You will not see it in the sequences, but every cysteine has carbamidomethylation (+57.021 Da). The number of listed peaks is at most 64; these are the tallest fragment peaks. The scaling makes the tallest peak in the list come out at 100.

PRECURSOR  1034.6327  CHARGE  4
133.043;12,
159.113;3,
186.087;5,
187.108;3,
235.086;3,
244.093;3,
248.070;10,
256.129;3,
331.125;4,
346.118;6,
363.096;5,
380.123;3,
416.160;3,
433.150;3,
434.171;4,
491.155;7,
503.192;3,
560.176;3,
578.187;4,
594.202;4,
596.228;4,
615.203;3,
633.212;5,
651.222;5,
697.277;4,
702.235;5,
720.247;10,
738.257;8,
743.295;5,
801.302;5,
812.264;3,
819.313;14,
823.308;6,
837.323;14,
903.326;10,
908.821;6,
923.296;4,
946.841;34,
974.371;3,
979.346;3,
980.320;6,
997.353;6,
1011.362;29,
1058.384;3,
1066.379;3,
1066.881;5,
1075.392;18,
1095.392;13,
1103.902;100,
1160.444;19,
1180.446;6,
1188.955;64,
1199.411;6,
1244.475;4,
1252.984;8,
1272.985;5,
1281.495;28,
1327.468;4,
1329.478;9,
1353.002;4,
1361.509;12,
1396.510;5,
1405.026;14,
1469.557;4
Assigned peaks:
- 596.228: y4
- 697.277: y5 +T
- 1329.478: y10
- 743.295: y11²⁺ +R
- 823.308: y12²⁺ +C
- 903.326: y13²⁺ +C
- 946.841: y14²⁺ +S
- 1011.362: y15²⁺ +E
- 1075.392: y16²⁺ +Q
- 1103.902: y17²⁺ +G
- 1160.444: y18²⁺ +L
- 1188.955: y19²⁺ +G
- 1252.984: y20²⁺ +Q
- 1281.495: y21²⁺ +G
- 1361.509: y22²⁺ +C
- 1405.026: y23²⁺ +S
- 187.108: b2 +VS
- 434.171: b4 +SC
- 594.202: b5 +C
- 651.222: b6 +G
- 738.257: b7 +S
- 837.323: b8 +V
- 997.353: b9 +C
- 1199.411: b11 +SD
- 1327.468: b12 +Q
- 1066.881: y16-NH3²⁺
- 1095.392: y17-NH3²⁺
- 1180.446: y19-NH3²⁺
- 1244.475: y20-NH3²⁺
- 1272.985: y21-NH3²⁺
- 1353.002: y22-NH3²⁺
- 256.129: b3-H2O
- 416.160: b4-H2O
- 633.212: b6-H2O
- 720.247: b7-H2O
- 819.313: b8-H2O
- 979.346: b9-H2O
- 1066.379: b10-H2O
- 159.113: a2
- 186.087: internal-GQ
- 244.093: internal-DQ
- 248.070: internal-SC
- 331.125: internal-SDQ
- 346.118: internal-CGQ
- 363.096: internal-CSD
- 433.150: internal-QSCG
- 491.155: internal-CSDQ
- 133.043: immonium C(cam)
Best match: VSSCCGSVCSDQSCGQGLGQESCCRPSCCQTTCCR
Posterior probability: 99%
Mods: only the fixed ones
Formula: C149H247N55O63S10
Precursor error: -0.1 ppm
Explained intensity: 90%
Cleavages seen: 24 of 34
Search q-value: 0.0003
Taxon: Homo sapiens
Neutral mass: 4134.502 Da

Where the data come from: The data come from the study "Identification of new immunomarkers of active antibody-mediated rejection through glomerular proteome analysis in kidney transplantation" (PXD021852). Source organism: Homo sapiens. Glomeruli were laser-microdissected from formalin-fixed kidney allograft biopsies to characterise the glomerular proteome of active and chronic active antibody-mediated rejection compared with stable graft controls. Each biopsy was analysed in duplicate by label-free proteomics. Sample conditions: material: laser-microdissected glomeruli from FFPE kidney allograft biopsy. Peptides were produced with trypsin as the protease. Which instrument? Orbitrap Fusion Lumos.